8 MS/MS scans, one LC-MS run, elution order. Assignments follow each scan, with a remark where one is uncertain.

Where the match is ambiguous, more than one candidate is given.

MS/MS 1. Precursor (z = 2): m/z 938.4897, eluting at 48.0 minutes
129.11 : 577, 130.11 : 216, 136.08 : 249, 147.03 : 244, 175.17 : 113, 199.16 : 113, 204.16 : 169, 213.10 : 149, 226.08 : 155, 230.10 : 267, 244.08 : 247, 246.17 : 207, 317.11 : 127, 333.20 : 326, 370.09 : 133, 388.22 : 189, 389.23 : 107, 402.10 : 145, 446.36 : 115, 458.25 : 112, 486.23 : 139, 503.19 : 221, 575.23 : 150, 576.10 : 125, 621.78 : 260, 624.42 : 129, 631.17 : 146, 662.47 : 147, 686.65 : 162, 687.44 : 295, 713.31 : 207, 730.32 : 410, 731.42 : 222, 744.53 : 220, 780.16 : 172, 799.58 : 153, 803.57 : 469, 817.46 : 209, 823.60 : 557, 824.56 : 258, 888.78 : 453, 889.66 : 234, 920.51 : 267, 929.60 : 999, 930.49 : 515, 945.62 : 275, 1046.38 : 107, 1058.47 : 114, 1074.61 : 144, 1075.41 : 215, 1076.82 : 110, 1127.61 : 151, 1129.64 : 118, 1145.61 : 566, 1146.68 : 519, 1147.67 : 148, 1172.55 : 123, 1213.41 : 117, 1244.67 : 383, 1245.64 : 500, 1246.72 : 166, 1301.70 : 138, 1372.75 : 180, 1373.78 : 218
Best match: NDSADKVAEKLEELSVK as its M+1 isotope
Reliability: 0.99
Peak labels:
129.11 : 577 (y1-H2O), 130.11 : 216 (?), 136.08 : 249 (?), 147.03 : 244 (y1), 175.17 : 113 (?), 199.16 : 113 (?), 204.16 : 169 (?), 213.10 : 149 (b2-NH3), 226.08 : 155 (?), 230.10 : 267 (b2), 244.08 : 247 (?), 246.17 : 207 (y2), 317.11 : 127 (b3), 333.20 : 326 (y3), 370.09 : 133 (b4-H2O), 388.22 : 189 (b4), 389.23 : 107 (?), 402.10 : 145 (?), 446.36 : 115 (y4), 458.25 : 112 (?), 486.23 : 139 (b5-NH3), 503.19 : 221 (b5), 575.23 : 150 (y5), 576.10 : 125 (?), 621.78 : 260 (?), 624.42 : 129 (?), 631.17 : 146 (b6), 662.47 : 147 (?), 686.65 : 162 (?), 687.44 : 295 (?), 713.31 : 207 (b7-NH3), 730.32 : 410 (b7), 731.42 : 222 (b7 iso1), 744.53 : 220 (y13^2), 780.16 : 172 (y14^2), 799.58 : 153 (?), 803.57 : 469 (?), 817.46 : 209 (y7), 823.60 : 557 (y15^2), 824.56 : 258 (?), 888.78 : 453 (?), 889.66 : 234 (?), 920.51 : 267 (?), 929.60 : 999 (?), 930.49 : 515 (?), 945.62 : 275 (y8), 1046.38 : 107 (?), 1058.47 : 114 (b10), 1074.61 : 144 (y9), 1075.41 : 215 (?), 1076.82 : 110 (?), 1127.61 : 151 (y10-H2O), 1129.64 : 118 (?), 1145.61 : 566 (y10), 1146.68 : 519 (y10 iso1), 1147.67 : 148 (?), 1172.55 : 123 (?), 1213.41 : 117 (?), 1244.67 : 383 (y11), 1245.64 : 500 (?), 1246.72 : 166 (?), 1301.70 : 138 (?), 1372.75 : 180 (y12), 1373.78 : 218 (?)

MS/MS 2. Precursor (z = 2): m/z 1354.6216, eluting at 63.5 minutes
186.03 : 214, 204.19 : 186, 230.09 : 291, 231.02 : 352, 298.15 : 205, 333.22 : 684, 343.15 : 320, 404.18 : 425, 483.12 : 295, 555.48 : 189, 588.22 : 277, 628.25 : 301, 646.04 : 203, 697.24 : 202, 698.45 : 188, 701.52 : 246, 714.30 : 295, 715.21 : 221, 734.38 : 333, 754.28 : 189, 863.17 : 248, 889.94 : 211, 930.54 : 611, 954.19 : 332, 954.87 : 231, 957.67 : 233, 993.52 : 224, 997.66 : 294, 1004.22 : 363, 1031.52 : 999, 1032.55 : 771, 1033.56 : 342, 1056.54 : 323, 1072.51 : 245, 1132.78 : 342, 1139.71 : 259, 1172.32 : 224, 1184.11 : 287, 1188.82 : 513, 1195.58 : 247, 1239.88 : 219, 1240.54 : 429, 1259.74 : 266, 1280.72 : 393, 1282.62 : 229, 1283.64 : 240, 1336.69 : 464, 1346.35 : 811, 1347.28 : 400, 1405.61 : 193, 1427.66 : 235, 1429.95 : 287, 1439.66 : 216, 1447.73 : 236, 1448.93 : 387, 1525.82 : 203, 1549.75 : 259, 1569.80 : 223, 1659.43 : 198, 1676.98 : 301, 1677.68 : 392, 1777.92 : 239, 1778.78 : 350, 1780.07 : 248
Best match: NDITGNVTDPDHFSYPAETTQAWK as its M+1 isotope
Reliability: 0.75
Alternatives: NDITGNVTDPDHFSYPAETTQ[Deamidated]AWK - 0.20
A deamidated peptide is hard to tell from a heavier isotope of the unmodified one.
Peak labels (best match):
186.03 : 214 (?), 204.19 : 186 (?), 230.09 : 291 (b2), 231.02 : 352 (?), 298.15 : 205 (?), 333.22 : 684 (y2), 343.15 : 320 (b3), 404.18 : 425 (y3), 483.12 : 295 (b5-H2O), 555.48 : 189 (?), 588.22 : 277 (?), 628.25 : 301 (?), 646.04 : 203 (?), 697.24 : 202 (b7-NH3), 698.45 : 188 (?), 701.52 : 246 (?), 714.30 : 295 (b7), 715.21 : 221 (?), 734.38 : 333 (y6), 754.28 : 189 (?), 863.17 : 248 (?), 889.94 : 211 (?), 930.54 : 611 (b9), 954.19 : 332 (?), 954.87 : 231 (?), 957.67 : 233 (?), 993.52 : 224 (?), 997.66 : 294 (y17^2), 1004.22 : 363 (?), 1031.52 : 999 (y9), 1032.55 : 771 (y9 iso1), 1033.56 : 342 (?), 1056.54 : 323 (?), 1072.51 : 245 (?), 1132.78 : 342 (y20^2), 1139.71 : 259 (?), 1172.32 : 224 (?), 1184.11 : 287 (?), 1188.82 : 513 (?), 1195.58 : 247 (?), 1239.88 : 219 (y22^2), 1240.54 : 429 (?), 1259.74 : 266 (?), 1280.72 : 393 (?), 1282.62 : 229 (?), 1283.64 : 240 (?), 1336.69 : 464 (?), 1346.35 : 811 (?), 1347.28 : 400 (?), 1405.61 : 193 (?), 1427.66 : 235 (?), 1429.95 : 287 (?), 1439.66 : 216 (?), 1447.73 : 236 (?), 1448.93 : 387 (?), 1525.82 : 203 (?), 1549.75 : 259 (?), 1569.80 : 223 (?), 1659.43 : 198 (?), 1676.98 : 301 (?), 1677.68 : 392 (?), 1777.92 : 239 (y15), 1778.78 : 350 (?), 1780.07 : 248 (?)

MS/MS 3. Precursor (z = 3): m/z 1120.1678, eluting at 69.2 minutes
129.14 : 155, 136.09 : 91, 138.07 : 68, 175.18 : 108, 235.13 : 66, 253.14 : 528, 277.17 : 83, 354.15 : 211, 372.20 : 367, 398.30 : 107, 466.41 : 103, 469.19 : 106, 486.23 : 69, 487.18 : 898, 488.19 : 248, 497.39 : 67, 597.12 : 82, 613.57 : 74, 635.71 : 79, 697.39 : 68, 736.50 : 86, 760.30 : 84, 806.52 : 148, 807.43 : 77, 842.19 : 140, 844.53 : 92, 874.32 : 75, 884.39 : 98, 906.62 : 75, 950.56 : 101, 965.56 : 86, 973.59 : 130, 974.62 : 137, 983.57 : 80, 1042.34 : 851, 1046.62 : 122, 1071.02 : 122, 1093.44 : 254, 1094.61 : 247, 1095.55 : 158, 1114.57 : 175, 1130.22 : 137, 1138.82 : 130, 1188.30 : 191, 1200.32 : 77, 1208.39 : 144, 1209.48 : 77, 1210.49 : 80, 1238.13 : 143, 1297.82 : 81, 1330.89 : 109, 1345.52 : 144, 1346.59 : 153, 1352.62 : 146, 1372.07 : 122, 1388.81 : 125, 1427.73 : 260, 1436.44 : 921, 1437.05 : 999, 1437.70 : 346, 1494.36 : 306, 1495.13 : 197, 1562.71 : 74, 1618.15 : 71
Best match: SFHDPNGEVVTYISEAHEHDGYLYMGSFR as its M+1 isotope
Reliability: 0.60
Peak labels:
129.14 : 155 (?), 136.09 : 91 (immonium Y), 138.07 : 68 (?), 175.18 : 108 (y1), 235.13 : 66 (b2), 253.14 : 528 (?), 277.17 : 83 (?), 354.15 : 211 (b3-H2O), 372.20 : 367 (b3), 398.30 : 107 (?), 466.41 : 103 (?), 469.19 : 106 (b4-H2O), 486.23 : 69 (?), 487.18 : 898 (b4), 488.19 : 248 (b4 iso1), 497.39 : 67 (?), 597.12 : 82 (y5), 613.57 : 74 (?), 635.71 : 79 (?), 697.39 : 68 (?), 736.50 : 86 (?), 760.30 : 84 (y6), 806.52 : 148 (y13^2), 807.43 : 77 (?), 842.19 : 140 (y14^2), 844.53 : 92 (?), 874.32 : 75 (b16^2), 884.39 : 98 (b8), 906.62 : 75 (y15^2), 950.56 : 101 (?), 965.56 : 86 (?), 973.59 : 130 (?), 974.62 : 137 (?), 983.57 : 80 (?), 1042.34 : 851 (?), 1046.62 : 122 (?), 1071.02 : 122 (?), 1093.44 : 254 (y9), 1094.61 : 247 (?), 1095.55 : 158 (?), 1114.57 : 175 (?), 1130.22 : 137 (?), 1138.82 : 130 (y19^2), 1188.30 : 191 (y20^2), 1200.32 : 77 (?), 1208.39 : 144 (y10), 1209.48 : 77 (y10 iso1), 1210.49 : 80 (?), 1238.13 : 143 (?), 1297.82 : 81 (?), 1330.89 : 109 (y23^2), 1345.52 : 144 (y11), 1346.59 : 153 (b12), 1352.62 : 146 (?), 1372.07 : 122 (b24-H2O^2), 1388.81 : 125 (?), 1427.73 : 260 (?), 1436.44 : 921 (y25^2), 1437.05 : 999 (?), 1437.70 : 346 (b25-H2O^2), 1494.36 : 306 (?), 1495.13 : 197 (?), 1562.71 : 74 (?), 1618.15 : 71 (?)

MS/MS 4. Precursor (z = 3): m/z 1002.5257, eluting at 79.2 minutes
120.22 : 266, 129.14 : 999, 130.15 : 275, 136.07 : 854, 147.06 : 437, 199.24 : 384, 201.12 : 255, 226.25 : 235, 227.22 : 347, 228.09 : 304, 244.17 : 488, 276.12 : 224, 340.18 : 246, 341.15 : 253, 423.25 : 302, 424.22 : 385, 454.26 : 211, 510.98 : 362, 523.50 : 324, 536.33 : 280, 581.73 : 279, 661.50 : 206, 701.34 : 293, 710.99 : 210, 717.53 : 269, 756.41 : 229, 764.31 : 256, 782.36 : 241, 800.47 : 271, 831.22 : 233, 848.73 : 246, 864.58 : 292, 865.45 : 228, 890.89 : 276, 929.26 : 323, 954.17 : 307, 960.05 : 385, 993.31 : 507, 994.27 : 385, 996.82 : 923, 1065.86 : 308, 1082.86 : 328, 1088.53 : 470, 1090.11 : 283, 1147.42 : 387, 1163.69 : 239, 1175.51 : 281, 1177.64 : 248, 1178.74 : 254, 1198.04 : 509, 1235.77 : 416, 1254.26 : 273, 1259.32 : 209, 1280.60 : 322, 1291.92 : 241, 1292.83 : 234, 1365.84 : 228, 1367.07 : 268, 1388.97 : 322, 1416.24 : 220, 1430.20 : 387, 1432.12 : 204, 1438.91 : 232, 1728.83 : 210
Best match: KTFAYTNHTVLPEALERWPVDLFEK as its M+1 isotope
Reliability: 0.85
Alternatives: KTFAYTN[Deamidated]HTVLPEALERWPVDLFEK - 0.15
A deamidated peptide is hard to tell from a heavier isotope of the unmodified one.
Peak labels (best match):
120.22 : 266 (immonium F), 129.14 : 999 (y1-H2O), 130.15 : 275 (?), 136.07 : 854 (immonium Y), 147.06 : 437 (y1), 199.24 : 384 (?), 201.12 : 255 (?), 226.25 : 235 (?), 227.22 : 347 (?), 228.09 : 304 (?), 244.17 : 488 (?), 276.12 : 224 (y2), 340.18 : 246 (?), 341.15 : 253 (?), 423.25 : 302 (y3), 424.22 : 385 (y7^2), 454.26 : 211 (?), 510.98 : 362 (?), 523.50 : 324 (?), 536.33 : 280 (y4), 581.73 : 279 (?), 661.50 : 206 (?), 701.34 : 293 (?), 710.99 : 210 (?), 717.53 : 269 (?), 756.41 : 229 (?), 764.31 : 256 (?), 782.36 : 241 (?), 800.47 : 271 (?), 831.22 : 233 (?), 848.73 : 246 (?), 864.58 : 292 (?), 865.45 : 228 (?), 890.89 : 276 (?), 929.26 : 323 (?), 954.17 : 307 (?), 960.05 : 385 (?), 993.31 : 507 (?), 994.27 : 385 (?), 996.82 : 923 (?), 1065.86 : 308 (?), 1082.86 : 328 (?), 1088.53 : 470 (?), 1090.11 : 283 (y18^2), 1147.42 : 387 (y19^2), 1163.69 : 239 (b10), 1175.51 : 281 (?), 1177.64 : 248 (b20^2), 1178.74 : 254 (?), 1198.04 : 509 (y20^2), 1235.77 : 416 (?), 1254.26 : 273 (?), 1259.32 : 209 (?), 1280.60 : 322 (?), 1291.92 : 241 (b22^2), 1292.83 : 234 (?), 1365.84 : 228 (?), 1367.07 : 268 (?), 1388.97 : 322 (?), 1416.24 : 220 (?), 1430.20 : 387 (b24^2), 1432.12 : 204 (?), 1438.91 : 232 (y24^2), 1728.83 : 210 (y14)

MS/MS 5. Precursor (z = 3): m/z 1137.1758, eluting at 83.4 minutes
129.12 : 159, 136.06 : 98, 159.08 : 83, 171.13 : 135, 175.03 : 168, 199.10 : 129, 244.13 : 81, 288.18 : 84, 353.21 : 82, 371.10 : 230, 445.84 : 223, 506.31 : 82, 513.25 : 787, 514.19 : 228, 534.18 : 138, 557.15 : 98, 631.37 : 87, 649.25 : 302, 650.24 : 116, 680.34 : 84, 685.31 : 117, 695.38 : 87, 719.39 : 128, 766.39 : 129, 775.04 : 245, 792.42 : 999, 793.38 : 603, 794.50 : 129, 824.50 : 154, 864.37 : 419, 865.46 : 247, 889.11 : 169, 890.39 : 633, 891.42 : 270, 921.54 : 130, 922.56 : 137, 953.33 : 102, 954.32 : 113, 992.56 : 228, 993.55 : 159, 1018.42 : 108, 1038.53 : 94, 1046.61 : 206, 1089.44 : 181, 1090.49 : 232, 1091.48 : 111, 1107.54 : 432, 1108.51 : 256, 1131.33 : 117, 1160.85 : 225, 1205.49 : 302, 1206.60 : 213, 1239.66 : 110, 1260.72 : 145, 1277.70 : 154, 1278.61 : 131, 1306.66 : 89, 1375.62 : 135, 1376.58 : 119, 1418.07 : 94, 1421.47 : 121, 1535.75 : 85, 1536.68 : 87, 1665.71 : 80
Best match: PTGDYDSKPSWADQVEEEGIDAEPLS[Phospho]PQIR
Reliability: 0.99
Peak labels:
129.12 : 159 (?), 136.06 : 98 (immonium Y), 159.08 : 83 (immonium W), 171.13 : 135 (a2), 175.03 : 168 (y1), 199.10 : 129 (b2), 244.13 : 81 (?), 288.18 : 84 (y2), 353.21 : 82 (?), 371.10 : 230 (b4), 445.84 : 223 (y7^2), 506.31 : 82 (?), 513.25 : 787 (y4), 514.19 : 228 (y4 iso1), 534.18 : 138 (b5), 557.15 : 98 (?), 631.37 : 87 (?), 649.25 : 302 (b6), 650.24 : 116 (b6 iso1), 680.34 : 84 (y5), 685.31 : 117 (?), 695.38 : 87 (y6-H3PO4), 719.39 : 128 (?), 766.39 : 129 (?), 775.04 : 245 (b14^2), 792.42 : 999 (y7-H3PO4), 793.38 : 603 (y6), 794.50 : 129 (y6 iso1), 824.50 : 154 (b15^2), 864.37 : 419 (b8), 865.46 : 247 (b8 iso1), 889.11 : 169 (b16^2), 890.39 : 633 (y7), 891.42 : 270 (y7 iso1), 921.54 : 130 (y8-H3PO4), 922.56 : 137 (y16-H2O^2), 953.33 : 102 (b17^2), 954.32 : 113 (?), 992.56 : 228 (y9-H3PO4), 993.55 : 159 (y9-H3PO4 iso1), 1018.42 : 108 (b18^2), 1038.53 : 94 (?), 1046.61 : 206 (b19^2), 1089.44 : 181 (?), 1090.49 : 232 (y9), 1091.48 : 111 (y9 iso1), 1107.54 : 432 (y10-H3PO4), 1108.51 : 256 (y10-H3PO4 iso1), 1131.33 : 117 (prec-H2O^3), 1160.85 : 225 (b21^2), 1205.49 : 302 (y10), 1206.60 : 213 (y10 iso1), 1239.66 : 110 (?), 1260.72 : 145 (b23^2), 1277.70 : 154 (y12-H3PO4), 1278.61 : 131 (y12-H3PO4 iso1), 1306.66 : 89 (?), 1375.62 : 135 (y12), 1376.58 : 119 (y12 iso1), 1418.07 : 94 (?), 1421.47 : 121 (?), 1535.75 : 85 (y14-H3PO4), 1536.68 : 87 (y14-H3PO4 iso1), 1665.71 : 80 (?)

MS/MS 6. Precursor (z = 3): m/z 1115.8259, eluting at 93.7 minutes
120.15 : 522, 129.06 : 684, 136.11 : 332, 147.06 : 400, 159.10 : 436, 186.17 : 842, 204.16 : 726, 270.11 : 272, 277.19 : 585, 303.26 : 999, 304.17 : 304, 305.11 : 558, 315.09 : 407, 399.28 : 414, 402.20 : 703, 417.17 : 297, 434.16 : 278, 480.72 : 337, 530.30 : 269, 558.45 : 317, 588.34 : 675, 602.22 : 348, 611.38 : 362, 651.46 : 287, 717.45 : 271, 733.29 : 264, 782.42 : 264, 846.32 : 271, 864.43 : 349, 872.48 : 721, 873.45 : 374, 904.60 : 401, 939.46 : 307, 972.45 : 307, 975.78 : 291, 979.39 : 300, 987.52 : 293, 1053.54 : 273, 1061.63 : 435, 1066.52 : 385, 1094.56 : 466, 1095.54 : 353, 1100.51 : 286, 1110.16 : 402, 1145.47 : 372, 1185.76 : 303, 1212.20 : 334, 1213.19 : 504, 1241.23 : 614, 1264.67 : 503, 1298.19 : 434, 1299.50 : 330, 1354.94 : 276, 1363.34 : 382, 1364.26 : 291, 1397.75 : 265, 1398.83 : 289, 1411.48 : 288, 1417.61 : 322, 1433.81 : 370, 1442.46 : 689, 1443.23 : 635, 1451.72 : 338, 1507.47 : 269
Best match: GGAFEGTMNGPFGHGYGEGAGEGIDDFEWVVGK as its M+1 isotope
Reliability: 0.90
Alternatives: GGAFEGTMN[Deamidated]GPFGHGYGEGAGEGIDDFEWVVGK - 0.10
A deamidated peptide is hard to tell from a heavier isotope of the unmodified one.
Peak labels (best match):
120.15 : 522 (immonium F), 129.06 : 684 (?), 136.11 : 332 (immonium Y), 147.06 : 400 (y1), 159.10 : 436 (immonium W), 186.17 : 842 (b3 or y2-H2O), 204.16 : 726 (y2), 270.11 : 272 (?), 277.19 : 585 (?), 303.26 : 999 (y3), 304.17 : 304 (?), 305.11 : 558 (?), 315.09 : 407 (?), 399.28 : 414 (?), 402.20 : 703 (y4), 417.17 : 297 (?), 434.16 : 278 (a5), 480.72 : 337 (?), 530.30 : 269 (?), 558.45 : 317 (?), 588.34 : 675 (y5), 602.22 : 348 (?), 611.38 : 362 (?), 651.46 : 287 (?), 717.45 : 271 (y6), 733.29 : 264 (b8-H2O), 782.42 : 264 (?), 846.32 : 271 (?), 864.43 : 349 (y7), 872.48 : 721 (?), 873.45 : 374 (?), 904.60 : 401 (?), 939.46 : 307 (?), 972.45 : 307 (?), 975.78 : 291 (?), 979.39 : 300 (y8), 987.52 : 293 (?), 1053.54 : 273 (?), 1061.63 : 435 (y20^2), 1066.52 : 385 (?), 1094.56 : 466 (y9), 1095.54 : 353 (y9 iso1), 1100.51 : 286 (?), 1110.16 : 402 (?), 1145.47 : 372 (?), 1185.76 : 303 (?), 1212.20 : 334 (y23^2), 1213.19 : 504 (?), 1241.23 : 614 (b26^2), 1264.67 : 503 (y11), 1298.19 : 434 (?), 1299.50 : 330 (?), 1354.94 : 276 (?), 1363.34 : 382 (y26^2), 1364.26 : 291 (?), 1397.75 : 265 (?), 1398.83 : 289 (?), 1411.48 : 288 (?), 1417.61 : 322 (b15), 1433.81 : 370 (?), 1442.46 : 689 (y28^2), 1443.23 : 635 (?), 1451.72 : 338 (?), 1507.47 : 269 (?)

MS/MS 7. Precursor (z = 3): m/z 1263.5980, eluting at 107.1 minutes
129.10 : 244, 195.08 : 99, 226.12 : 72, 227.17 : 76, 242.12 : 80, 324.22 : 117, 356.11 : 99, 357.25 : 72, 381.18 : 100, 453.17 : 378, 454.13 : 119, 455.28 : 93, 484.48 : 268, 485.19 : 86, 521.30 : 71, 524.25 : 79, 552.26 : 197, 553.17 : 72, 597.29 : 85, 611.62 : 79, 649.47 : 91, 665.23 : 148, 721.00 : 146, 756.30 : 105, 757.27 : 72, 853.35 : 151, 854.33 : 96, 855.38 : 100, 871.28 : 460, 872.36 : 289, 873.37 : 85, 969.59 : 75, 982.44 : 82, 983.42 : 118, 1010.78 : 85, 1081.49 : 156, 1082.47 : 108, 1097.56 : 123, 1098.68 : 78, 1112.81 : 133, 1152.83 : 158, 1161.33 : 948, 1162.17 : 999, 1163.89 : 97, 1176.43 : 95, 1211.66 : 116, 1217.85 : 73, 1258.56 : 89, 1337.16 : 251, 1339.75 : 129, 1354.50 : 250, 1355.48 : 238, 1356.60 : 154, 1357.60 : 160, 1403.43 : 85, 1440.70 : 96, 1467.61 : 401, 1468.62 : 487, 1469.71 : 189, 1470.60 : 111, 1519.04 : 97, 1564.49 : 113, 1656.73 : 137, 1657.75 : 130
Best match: HGSVEMDDPLSADLPPEEVLSETEIDEGFKNLFK as its M+1 isotope
Reliability: 0.98
Peak labels:
129.10 : 244 (y1-H2O), 195.08 : 99 (b2), 226.12 : 72 (?), 227.17 : 76 (?), 242.12 : 80 (?), 324.22 : 117 (?), 356.11 : 99 (?), 357.25 : 72 (?), 381.18 : 100 (b4), 453.17 : 378 (?), 454.13 : 119 (?), 455.28 : 93 (?), 484.48 : 268 (?), 485.19 : 86 (b9^2), 521.30 : 71 (y4), 524.25 : 79 (?), 552.26 : 197 (?), 553.17 : 72 (?), 597.29 : 85 (?), 611.62 : 79 (?), 649.47 : 91 (y5), 665.23 : 148 (?), 721.00 : 146 (y12^2), 756.30 : 105 (b7), 757.27 : 72 (?), 853.35 : 151 (y7 or b8-H2O), 854.33 : 96 (?), 855.38 : 100 (?), 871.28 : 460 (b8), 872.36 : 289 (b8 iso1), 873.37 : 85 (?), 969.59 : 75 (?), 982.44 : 82 (y8), 983.42 : 118 (?), 1010.78 : 85 (?), 1081.49 : 156 (b10), 1082.47 : 108 (b10 iso1), 1097.56 : 123 (y9), 1098.68 : 78 (y9 iso1), 1112.81 : 133 (y19^2), 1152.83 : 158 (?), 1161.33 : 948 (y20^2), 1162.17 : 999 (?), 1163.89 : 97 (?), 1176.43 : 95 (?), 1211.66 : 116 (?), 1217.85 : 73 (?), 1258.56 : 89 (?), 1337.16 : 251 (b25-H2O^2), 1339.75 : 129 (y11), 1354.50 : 250 (b13), 1355.48 : 238 (b13 iso1), 1356.60 : 154 (?), 1357.60 : 160 (?), 1403.43 : 85 (b26^2), 1440.70 : 96 (y12), 1467.61 : 401 (b14), 1468.62 : 487 (b27^2), 1469.71 : 189 (?), 1470.60 : 111 (?), 1519.04 : 97 (?), 1564.49 : 113 (?), 1656.73 : 137 (y14), 1657.75 : 130 (y14 iso1)

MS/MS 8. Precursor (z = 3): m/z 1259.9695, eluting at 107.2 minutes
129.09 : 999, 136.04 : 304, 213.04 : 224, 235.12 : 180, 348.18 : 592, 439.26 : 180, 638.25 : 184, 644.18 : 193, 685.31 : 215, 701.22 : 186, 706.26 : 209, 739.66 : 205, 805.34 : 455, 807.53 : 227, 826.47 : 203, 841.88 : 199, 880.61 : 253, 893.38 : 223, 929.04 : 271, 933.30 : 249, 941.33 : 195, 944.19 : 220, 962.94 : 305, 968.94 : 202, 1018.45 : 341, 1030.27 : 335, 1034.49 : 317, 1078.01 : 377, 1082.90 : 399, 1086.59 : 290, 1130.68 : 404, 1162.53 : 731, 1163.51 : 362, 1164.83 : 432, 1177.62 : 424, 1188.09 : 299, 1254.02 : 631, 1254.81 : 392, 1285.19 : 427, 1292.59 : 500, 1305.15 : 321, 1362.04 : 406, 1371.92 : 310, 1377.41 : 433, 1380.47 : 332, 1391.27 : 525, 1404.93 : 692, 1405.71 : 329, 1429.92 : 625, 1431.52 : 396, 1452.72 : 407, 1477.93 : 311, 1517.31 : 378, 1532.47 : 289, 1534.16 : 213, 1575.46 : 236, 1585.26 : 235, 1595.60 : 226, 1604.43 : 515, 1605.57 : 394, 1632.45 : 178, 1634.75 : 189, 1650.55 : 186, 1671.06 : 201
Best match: SFLLQHNQLEELPDSIGHLSILEELDVSNNCLR as its M+2 isotope
Reliability: 0.40
Alternatives: SFLLQHNQLEELPDSIGHLSILEELDVSN[Deamidated]NCLR as its M+1 isotope - 0.25; SFLLQHNQLEELPDSIGHLSILEELDVSNN[Deamidated]CLR as its M+1 isotope - 0.20
A deamidated peptide is hard to tell from a heavier isotope of the unmodified one.
Peak labels (best match):
129.09 : 999 (?), 136.04 : 304 (?), 213.04 : 224 (?), 235.12 : 180 (b2), 348.18 : 592 (b3), 439.26 : 180 (?), 638.25 : 184 (y17^3), 644.18 : 193 (?), 685.31 : 215 (?), 701.22 : 186 (?), 706.26 : 209 (y6), 739.66 : 205 (?), 805.34 : 455 (y7), 807.53 : 227 (?), 826.47 : 203 (?), 841.88 : 199 (?), 880.61 : 253 (?), 893.38 : 223 (?), 929.04 : 271 (?), 933.30 : 249 (b16^2), 941.33 : 195 (?), 944.19 : 220 (?), 962.94 : 305 (?), 968.94 : 202 (?), 1018.45 : 341 (?), 1030.27 : 335 (b18^2), 1034.49 : 317 (?), 1078.01 : 377 (?), 1082.90 : 399 (?), 1086.59 : 290 (b19^2), 1130.68 : 404 (?), 1162.53 : 731 (y10), 1163.51 : 362 (y10 iso1), 1164.83 : 432 (?), 1177.62 : 424 (b21-H2O^2), 1188.09 : 299 (?), 1254.02 : 631 (?), 1254.81 : 392 (?), 1285.19 : 427 (?), 1292.59 : 500 (?), 1305.15 : 321 (?), 1362.04 : 406 (?), 1371.92 : 310 (?), 1377.41 : 433 (?), 1380.47 : 332 (?), 1391.27 : 525 (?), 1404.93 : 692 (y25^2), 1405.71 : 329 (?), 1429.92 : 625 (?), 1431.52 : 396 (?), 1452.72 : 407 (b12), 1477.93 : 311 (?), 1517.31 : 378 (?), 1532.47 : 289 (?), 1534.16 : 213 (?), 1575.46 : 236 (?), 1585.26 : 235 (y28-H2O^2), 1595.60 : 226 (?), 1604.43 : 515 (?), 1605.57 : 394 (?), 1632.45 : 178 (?), 1634.75 : 189 (?), 1650.55 : 186 (?), 1671.06 : 201 (?)

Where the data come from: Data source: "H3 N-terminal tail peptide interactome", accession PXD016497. Sample source (organism): Xenopus laevis. Streptavidin beads carrying biotinylated H3.3 tail peptides incubated with interphase or mitotic egg extracts, washed, on-bead trypsin/LysC digestion, C18 StageTip desalting; RSLCnano nanoLC coupled to an Orbitrap Fusion Tribrid; Sequest HF search (Proteome Discoverer). Recorded for this sample: material: egg extract; extract: biotinylated H3.3 N-terminal tail peptide pull-down, streptavidin beads. For digestion, trypsin was used. The peptide ions were fragmented by HCD. Fragments were measured at unit resolution, so match them within 0.5 m/z.